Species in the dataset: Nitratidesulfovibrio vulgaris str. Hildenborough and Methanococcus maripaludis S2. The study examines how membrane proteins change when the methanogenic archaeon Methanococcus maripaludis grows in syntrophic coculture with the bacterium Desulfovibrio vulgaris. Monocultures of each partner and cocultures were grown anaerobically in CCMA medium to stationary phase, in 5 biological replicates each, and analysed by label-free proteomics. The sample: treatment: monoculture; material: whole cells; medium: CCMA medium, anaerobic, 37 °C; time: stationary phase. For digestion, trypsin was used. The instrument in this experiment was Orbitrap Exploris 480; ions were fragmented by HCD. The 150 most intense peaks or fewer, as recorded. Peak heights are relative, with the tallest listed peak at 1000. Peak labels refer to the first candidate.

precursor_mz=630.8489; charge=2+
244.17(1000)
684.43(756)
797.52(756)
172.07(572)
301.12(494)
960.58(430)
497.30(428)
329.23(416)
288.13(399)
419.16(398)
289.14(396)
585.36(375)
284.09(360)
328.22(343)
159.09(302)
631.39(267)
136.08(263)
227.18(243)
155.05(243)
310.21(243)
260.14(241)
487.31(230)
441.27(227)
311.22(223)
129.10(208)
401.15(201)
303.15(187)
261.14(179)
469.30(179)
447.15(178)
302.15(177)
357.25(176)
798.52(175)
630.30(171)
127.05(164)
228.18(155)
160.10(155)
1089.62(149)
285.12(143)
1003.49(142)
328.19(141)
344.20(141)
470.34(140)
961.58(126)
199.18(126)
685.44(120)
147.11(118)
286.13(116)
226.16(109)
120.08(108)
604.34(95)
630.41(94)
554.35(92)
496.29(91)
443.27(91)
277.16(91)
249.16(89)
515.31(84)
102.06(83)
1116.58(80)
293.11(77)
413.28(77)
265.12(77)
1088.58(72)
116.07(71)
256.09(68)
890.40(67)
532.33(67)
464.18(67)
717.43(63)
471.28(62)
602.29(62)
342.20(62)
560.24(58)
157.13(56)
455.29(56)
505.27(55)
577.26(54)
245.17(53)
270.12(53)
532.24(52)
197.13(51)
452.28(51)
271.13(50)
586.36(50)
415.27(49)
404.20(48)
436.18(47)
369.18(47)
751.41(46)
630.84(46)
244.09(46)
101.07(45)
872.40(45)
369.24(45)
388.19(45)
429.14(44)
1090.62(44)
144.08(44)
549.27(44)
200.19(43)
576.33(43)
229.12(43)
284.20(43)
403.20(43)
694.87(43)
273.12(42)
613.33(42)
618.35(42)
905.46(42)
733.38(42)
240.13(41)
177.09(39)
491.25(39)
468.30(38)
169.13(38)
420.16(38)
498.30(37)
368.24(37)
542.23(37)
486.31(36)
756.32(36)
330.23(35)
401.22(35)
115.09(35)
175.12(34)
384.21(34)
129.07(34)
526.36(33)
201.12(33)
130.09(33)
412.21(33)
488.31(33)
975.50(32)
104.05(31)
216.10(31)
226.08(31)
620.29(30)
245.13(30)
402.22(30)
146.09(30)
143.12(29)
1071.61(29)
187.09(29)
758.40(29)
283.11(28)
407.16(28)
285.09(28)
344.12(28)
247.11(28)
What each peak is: y1+ (147.11), y2+ (244.17), y3+ (357.25), y5+ (585.36), y6+ (684.43), y7+ (797.52), y8+ (960.58), y9+ (1089.62), b2+ (172.07), b3+ (301.12), b4+ (464.18), b5+ (577.26), y1-H2O+ (129.10), y1-NH3+ (130.09), y2-H2O+ (226.16), y9-H2O+ (1071.61), b2-NH3+ (155.05), b3-H2O+ (283.11), b3-NH3+ (284.09), b4-NH3+ (447.15), b5-NH3+ (560.24), a2+ (144.08), a3+ (273.12), a4+ (436.18), a5+ (549.27), parent++ (630.84), internal LL-CO (199.18), internal DL-CO (201.12), internal NE-CO (216.10), internal NE-H2O (226.08), internal LL (227.18), internal DL (229.12), internal NE (244.09), internal YL-CO (249.16), internal EY-CO (265.12), internal YL (277.16), internal EY (293.11), internal LVD (328.19), internal DLL (342.20), internal NEY (407.16), internal LVDL (441.27), internal YLVD (491.25), internal EYLV (505.27), Imm-E (102.06), Imm-Y (136.08), internal LL-CO 13C (200.19), y2+ 13C (245.17), y6+ 13C (685.44), y7+ 13C (798.52), y8+ 13C (961.58), y9+ 13C (1090.62)
What it could be:
  GNEYLVDLLPK, high, 99%
Mods: none | Molecular formula: C58H93N13O18 | Precursor mass error: +5.6 ppm | Cleavages seen: 8 of 10 | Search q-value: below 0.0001 | Measured neutral mass: 1259.683 Da | Order not shown by the fragments: G1-N2, D7-L8